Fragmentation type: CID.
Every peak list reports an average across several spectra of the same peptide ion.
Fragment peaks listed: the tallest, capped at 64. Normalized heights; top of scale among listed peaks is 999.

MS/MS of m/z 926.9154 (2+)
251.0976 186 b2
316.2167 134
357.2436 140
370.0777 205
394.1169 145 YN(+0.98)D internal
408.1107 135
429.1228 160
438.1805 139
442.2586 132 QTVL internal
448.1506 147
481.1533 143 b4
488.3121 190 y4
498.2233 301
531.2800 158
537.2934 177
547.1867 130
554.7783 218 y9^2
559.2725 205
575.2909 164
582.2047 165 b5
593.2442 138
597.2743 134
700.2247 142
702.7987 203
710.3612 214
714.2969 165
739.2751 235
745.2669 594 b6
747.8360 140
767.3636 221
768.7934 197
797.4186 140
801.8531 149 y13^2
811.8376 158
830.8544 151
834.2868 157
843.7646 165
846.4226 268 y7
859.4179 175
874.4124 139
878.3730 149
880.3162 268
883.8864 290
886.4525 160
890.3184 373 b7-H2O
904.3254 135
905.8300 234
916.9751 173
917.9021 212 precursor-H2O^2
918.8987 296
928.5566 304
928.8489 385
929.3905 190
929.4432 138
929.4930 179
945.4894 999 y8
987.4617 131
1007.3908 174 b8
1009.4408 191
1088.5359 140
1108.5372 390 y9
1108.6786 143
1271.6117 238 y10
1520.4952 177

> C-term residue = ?
Arginine, symbol R.

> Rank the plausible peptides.
SYN(+0.98)DTYYVDDQTVLR (0.99)

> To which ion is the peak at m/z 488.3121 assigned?
The ion y4 accounts for m/z 488.3121: the last 4 residues (TVLR), charge 1+.

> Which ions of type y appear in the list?
y4, y7, y8, y9, y10 and y13.

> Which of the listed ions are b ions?
b2, b4, b5, b6 and b8.